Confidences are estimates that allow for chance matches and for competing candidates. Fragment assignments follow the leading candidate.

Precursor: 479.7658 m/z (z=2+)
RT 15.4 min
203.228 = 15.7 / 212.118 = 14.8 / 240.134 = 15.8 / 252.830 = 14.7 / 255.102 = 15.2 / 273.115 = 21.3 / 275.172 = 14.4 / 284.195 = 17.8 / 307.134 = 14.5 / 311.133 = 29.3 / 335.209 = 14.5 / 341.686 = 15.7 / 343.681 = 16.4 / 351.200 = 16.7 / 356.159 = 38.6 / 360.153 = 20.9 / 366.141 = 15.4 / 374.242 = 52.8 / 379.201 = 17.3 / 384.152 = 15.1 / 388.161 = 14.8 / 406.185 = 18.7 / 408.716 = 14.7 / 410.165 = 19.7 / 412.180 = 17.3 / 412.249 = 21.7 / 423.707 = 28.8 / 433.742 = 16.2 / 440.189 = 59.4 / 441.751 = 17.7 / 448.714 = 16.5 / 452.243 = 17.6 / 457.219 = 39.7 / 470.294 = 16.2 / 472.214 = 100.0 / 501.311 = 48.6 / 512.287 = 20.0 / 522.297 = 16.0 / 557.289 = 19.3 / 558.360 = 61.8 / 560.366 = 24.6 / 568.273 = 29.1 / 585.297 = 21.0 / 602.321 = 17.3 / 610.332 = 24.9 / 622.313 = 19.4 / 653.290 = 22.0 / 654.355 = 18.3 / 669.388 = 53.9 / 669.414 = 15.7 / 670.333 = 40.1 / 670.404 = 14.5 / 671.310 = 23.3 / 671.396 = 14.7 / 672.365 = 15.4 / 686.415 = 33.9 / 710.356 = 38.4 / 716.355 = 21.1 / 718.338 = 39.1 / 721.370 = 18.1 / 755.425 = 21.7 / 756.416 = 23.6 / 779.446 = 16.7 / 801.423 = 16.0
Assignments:
- b2, 273.12
- y2, 275.17
- int. ALV, 284.20
- y3, 374.24
- b3-NH3, 384.15
- y4-NH3, 470.29
- b4, 472.21
- y5, 558.36
- b5-NH3, 568.27
- b5, 585.30
- y6-NH3, 669.39
- y6, 686.42
Peptide: [Carbamidomethyl]-SQQALVQK (low, 50%)

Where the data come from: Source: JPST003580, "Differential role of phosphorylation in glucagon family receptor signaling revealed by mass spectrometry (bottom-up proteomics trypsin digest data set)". Sample: Homo sapiens. Sample conditions: strain: FreeStyle 293-F; material: cells; treatment: glucagon (1-29); dose: 1 µM; time: 10 min. The peptides come from proteins digested with trypsin.